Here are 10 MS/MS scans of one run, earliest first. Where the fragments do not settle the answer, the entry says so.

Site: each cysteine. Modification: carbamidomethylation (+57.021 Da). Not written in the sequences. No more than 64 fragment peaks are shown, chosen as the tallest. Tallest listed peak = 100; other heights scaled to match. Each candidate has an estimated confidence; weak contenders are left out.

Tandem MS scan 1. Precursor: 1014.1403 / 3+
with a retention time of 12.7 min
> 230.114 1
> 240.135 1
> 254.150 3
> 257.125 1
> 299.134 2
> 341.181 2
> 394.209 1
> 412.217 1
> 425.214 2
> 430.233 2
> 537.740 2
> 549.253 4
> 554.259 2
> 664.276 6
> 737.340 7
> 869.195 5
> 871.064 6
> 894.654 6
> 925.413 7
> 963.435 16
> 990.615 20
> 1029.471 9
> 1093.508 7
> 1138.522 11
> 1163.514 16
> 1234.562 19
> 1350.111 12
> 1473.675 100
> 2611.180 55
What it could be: {"LSAASPAAGQEGAAEQQPAAAAEGGGKDSAEDK": "fairly confident"}
Precursor error: -0.9 ppm
Share of listed intensity explained: 75%
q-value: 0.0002
Residues whose order the peaks leave open: L1-S5, P6-E11, G12-Q17, P18-A20, A22-E23, G24-K27, S29-K33
Ion assignments:
- internal SAA, 230.114
- internal PAA, 240.135
- b3-H2O, 254.150
- internal QQ, 257.125
- b5-H2O, 412.217
- internal QQPA, 425.214
- b5, 430.233
- y11-H2O++, 537.740
- y5, 549.253
- internal PAAGQE, 554.259
- y6, 664.276
- y16++, 737.340
- y10, 963.435
- y22++, 1029.471
- y12, 1163.514
- y13, 1234.562
- y16, 1473.675
- y28, 2611.180

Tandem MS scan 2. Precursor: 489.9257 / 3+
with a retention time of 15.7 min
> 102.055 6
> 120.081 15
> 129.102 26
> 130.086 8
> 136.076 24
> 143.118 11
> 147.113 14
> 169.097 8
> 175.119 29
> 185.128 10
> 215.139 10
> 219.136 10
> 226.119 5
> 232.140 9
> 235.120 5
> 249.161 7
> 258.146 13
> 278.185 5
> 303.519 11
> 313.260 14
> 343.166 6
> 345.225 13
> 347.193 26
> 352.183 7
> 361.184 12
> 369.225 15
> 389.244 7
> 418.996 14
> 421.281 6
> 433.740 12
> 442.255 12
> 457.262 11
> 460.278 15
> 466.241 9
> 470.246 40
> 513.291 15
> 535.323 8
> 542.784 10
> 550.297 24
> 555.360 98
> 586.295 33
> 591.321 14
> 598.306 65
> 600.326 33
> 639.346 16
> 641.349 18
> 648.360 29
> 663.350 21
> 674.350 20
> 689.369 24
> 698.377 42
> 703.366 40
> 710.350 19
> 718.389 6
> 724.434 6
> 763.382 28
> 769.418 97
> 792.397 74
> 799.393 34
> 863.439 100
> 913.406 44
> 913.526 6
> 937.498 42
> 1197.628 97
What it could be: {"RGGAAGAGAEDPLLGR": "fairly confident"}
Precursor error: -2.5 ppm
Share of listed intensity explained: 28%
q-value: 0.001
Residues whose order the peaks leave open: R1-G3, A4-G6, A7-G8, A9-D11, P12-L13
Ion assignments:
- immonium E, 102.055
- y1, 175.119
- y2, 232.140
- y5++, 278.185
- y3, 345.225
- a6, 442.255
- b6, 470.246
- y5, 555.360
- b8, 598.306
- b11, 913.406
- y13, 1197.628

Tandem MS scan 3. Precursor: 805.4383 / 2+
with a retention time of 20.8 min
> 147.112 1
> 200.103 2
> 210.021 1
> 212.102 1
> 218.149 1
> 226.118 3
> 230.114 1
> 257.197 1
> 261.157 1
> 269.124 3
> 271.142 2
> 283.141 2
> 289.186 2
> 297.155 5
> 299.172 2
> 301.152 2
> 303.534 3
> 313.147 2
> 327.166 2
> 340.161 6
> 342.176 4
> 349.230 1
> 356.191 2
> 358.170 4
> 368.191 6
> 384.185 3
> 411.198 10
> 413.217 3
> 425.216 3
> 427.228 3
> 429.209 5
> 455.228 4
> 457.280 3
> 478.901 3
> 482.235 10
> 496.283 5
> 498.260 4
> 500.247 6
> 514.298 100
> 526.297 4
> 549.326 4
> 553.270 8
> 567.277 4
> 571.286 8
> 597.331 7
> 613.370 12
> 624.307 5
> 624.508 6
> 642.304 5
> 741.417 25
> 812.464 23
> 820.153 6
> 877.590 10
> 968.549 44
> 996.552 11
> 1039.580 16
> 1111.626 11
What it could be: {"GAASAAAAAGVAGAVPGAAAK": "confident"}
Precursor error: +2.3 ppm
Share of listed intensity explained: 72%
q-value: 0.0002
Residues whose order the peaks leave open: G1-A3, S4-A5, G10-V11, G13-A14, P16-A18
Ion assignments:
- y1, 147.112
- b3, 200.103
- internal AAS-H2O, 212.102
- y2, 218.149
- internal PGA, 226.118
- internal AAS, 230.114
- b4-H2O, 269.124
- internal AAAG, 271.142
- y3, 289.186
- internal PGAA, 297.155
- internal AAGV, 299.172
- internal AASA, 301.152
- b5-H2O, 340.161
- b5, 358.170
- internal PGAAA, 368.191
- b6-H2O, 411.198
- b6, 429.209
- b7-H2O, 482.235
- b7, 500.247
- y6, 514.298
- b8-H2O, 553.270
- b8, 571.286
- y7, 613.370
- b9-H2O, 624.307
- y9, 741.417
- y10, 812.464
- y12, 968.549
- y13, 1039.580

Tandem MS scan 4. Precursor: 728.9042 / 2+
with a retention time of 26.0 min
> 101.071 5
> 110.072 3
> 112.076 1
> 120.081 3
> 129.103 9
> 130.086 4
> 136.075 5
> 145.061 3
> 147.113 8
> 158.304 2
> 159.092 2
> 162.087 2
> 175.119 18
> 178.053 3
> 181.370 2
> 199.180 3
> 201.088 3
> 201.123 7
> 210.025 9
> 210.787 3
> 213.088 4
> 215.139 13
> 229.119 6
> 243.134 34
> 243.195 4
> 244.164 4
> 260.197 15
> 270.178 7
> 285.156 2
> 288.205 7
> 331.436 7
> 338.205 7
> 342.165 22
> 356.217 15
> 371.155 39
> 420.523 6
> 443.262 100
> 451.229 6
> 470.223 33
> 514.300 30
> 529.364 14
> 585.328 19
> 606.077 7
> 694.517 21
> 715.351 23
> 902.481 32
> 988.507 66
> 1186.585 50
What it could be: {"ELLLSSSAAAAPGAAK": "fairly confident"}
Precursor error: +0.4 ppm
Share of listed intensity explained: 43%
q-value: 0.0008
Residues whose order the peaks leave open: E1-L2, S5-A10, P12-A15
Ion assignments:
- y1-H2O, 129.103
- y1-NH3, 130.086
- y1, 147.113
- y2-NH3, 201.123
- a2, 215.139
- b2, 243.134
- internal AAAA, 285.156
- b3-H2O, 338.205
- b3, 356.217
- y5, 443.262
- y6, 514.300
- y12, 988.507

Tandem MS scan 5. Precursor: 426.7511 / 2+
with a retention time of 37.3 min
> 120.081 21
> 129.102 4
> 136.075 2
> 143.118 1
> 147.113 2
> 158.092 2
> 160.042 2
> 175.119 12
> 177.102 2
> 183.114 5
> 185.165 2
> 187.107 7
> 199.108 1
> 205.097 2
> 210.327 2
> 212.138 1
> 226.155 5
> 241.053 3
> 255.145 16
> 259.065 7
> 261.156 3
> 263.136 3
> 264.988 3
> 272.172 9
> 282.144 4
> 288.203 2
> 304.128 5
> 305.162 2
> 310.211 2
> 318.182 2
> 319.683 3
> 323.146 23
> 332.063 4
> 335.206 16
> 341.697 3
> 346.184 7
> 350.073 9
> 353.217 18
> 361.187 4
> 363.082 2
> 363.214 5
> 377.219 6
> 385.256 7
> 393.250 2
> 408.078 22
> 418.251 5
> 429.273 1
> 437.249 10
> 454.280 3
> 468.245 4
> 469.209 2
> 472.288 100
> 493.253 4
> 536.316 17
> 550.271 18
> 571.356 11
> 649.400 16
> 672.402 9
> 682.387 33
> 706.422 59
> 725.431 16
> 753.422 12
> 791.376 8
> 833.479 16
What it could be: {"VPAEALPR": "leaning", "VAPEALPR": "doubtful"}
Two adjacent residues could be the other way round.
Ion assignments under the best match:
- y1-NH3, 158.092
- y1, 175.119
- y2-NH3, 255.145
- y2, 272.172
- y6-H2O++, 319.683
- y7++, 377.219
- y3, 385.256
- b5, 468.245
- y7, 753.422

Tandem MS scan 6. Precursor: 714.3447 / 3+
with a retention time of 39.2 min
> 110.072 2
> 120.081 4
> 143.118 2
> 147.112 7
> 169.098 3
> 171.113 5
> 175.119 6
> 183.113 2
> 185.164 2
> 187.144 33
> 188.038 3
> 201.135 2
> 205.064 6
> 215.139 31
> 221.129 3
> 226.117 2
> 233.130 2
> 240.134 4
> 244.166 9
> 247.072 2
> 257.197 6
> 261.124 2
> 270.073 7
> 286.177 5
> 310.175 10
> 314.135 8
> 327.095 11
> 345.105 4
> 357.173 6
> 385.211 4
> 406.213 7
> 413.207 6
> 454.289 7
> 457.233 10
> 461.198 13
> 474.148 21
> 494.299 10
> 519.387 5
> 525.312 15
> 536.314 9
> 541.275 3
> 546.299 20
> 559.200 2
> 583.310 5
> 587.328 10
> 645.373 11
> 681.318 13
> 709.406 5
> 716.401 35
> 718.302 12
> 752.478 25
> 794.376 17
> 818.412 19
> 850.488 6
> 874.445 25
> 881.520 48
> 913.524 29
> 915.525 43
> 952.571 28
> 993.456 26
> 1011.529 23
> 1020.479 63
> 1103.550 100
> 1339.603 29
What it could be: {"TLAPTFDEYGTADQHALYK": "fairly confident"}
Precursor error: +0.5 ppm
Share of listed intensity explained: 32%
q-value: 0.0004
Residues whose order the peaks leave open: P4-Y9, G10-A12, D13-H15, A16-L17
Ion assignments:
- immonium H, 110.072
- immonium F, 120.081
- y1, 147.112
- a2, 187.144
- b2, 215.139
- b3, 286.177
- y2, 310.175
- y4, 494.299
- y7, 874.445
- y18++, 1020.479
- y10, 1103.550

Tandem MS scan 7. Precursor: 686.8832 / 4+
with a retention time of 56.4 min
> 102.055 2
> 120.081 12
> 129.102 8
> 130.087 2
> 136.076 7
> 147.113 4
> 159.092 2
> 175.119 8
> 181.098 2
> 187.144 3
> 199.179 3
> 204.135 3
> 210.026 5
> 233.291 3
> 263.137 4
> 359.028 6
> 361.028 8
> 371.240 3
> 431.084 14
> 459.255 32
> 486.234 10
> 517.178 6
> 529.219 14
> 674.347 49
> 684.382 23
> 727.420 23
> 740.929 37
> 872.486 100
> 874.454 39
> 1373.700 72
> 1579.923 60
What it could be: {"LKAAGASGAFQYVIIRPGGLVSEPGTGK": "fairly confident"}
Precursor error: +0.6 ppm
Share of listed intensity explained: 56%
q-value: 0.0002
Residues whose order the peaks leave open: L1-A9, F10-Y12, I15-P17, G18-E23, P24-T26
Ion assignments:
- immonium E, 102.055
- immonium F, 120.081
- y1-H2O, 129.102
- y1-NH3, 130.087
- immonium Y, 136.076
- y1, 147.113
- y2, 204.135
- internal YV, 263.137
- y5, 459.255
- y14++, 684.382
- b9, 727.420
- y15++, 740.929
- b17++, 872.486
- y16, 1579.923

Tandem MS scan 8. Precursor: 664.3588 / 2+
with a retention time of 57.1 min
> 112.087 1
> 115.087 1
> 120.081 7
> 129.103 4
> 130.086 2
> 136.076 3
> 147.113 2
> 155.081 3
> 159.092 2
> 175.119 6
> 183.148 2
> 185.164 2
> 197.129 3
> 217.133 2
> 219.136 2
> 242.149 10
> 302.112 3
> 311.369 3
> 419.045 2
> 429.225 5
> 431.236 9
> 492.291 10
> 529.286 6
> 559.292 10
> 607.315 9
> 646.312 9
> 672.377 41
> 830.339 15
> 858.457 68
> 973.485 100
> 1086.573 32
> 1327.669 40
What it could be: {"AAVIDWLQAQGR": "confident"}
Precursor error: -1.0 ppm
Share of listed intensity explained: 69%
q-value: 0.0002
Residues whose order the peaks leave open: A1-V3, A9-G11
Ion assignments:
- immonium R-NH3, 112.087
- a2, 115.087
- immonium W, 159.092
- y1, 175.119
- b3, 242.149
- internal DW, 302.112
- y4, 431.236
- y5, 559.292
- y6, 672.377
- y7, 858.457
- y8, 973.485
- y9, 1086.573

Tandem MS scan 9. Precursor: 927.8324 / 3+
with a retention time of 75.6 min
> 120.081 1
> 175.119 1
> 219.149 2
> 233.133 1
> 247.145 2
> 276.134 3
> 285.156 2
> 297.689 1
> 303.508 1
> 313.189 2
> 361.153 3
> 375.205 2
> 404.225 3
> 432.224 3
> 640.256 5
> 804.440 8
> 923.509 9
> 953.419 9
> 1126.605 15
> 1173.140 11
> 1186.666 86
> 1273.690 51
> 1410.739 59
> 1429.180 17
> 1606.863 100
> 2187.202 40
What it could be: {"VFQGVGVELVM(ox)PVHSPAVQQIEFVR": "fairly confident"}
Precursor error: +2.5 ppm
Share of listed intensity explained: 81%
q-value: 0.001
Residues whose order the peaks leave open: V1-F2, V5-M11, P12-V13, P16-V24
Ion assignments:
- immonium F, 120.081
- y1, 175.119
- a2, 219.149
- b2, 247.145
- internal FQ, 276.134
- internal QGV, 285.156
- internal GVGV, 313.189
- b3, 375.205
- y3-NH3, 404.225
- b4, 432.224
- y10, 1186.666
- y11, 1273.690
- y12, 1410.739
- y14, 1606.863
- y20-CH4SO, 2187.202

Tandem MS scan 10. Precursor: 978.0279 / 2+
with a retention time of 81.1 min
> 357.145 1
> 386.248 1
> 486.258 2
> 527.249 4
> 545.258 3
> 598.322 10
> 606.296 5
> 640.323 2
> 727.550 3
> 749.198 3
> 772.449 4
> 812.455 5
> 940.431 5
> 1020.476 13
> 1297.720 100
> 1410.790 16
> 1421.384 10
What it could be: {"TADSVALPIFQTLPDAPAK": "tentative"}
Ion assignments:
- b4-H2O, 357.145
- b6-H2O, 527.249
- b6, 545.258
- y6, 598.322
- y8, 812.455
- y12, 1297.720

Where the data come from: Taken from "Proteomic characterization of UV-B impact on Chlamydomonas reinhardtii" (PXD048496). Biological source: Chlamydomonas reinhardtii. Digestion enzyme: trypsin. The mass spectrometer used for acquisition was Q Exactive HF.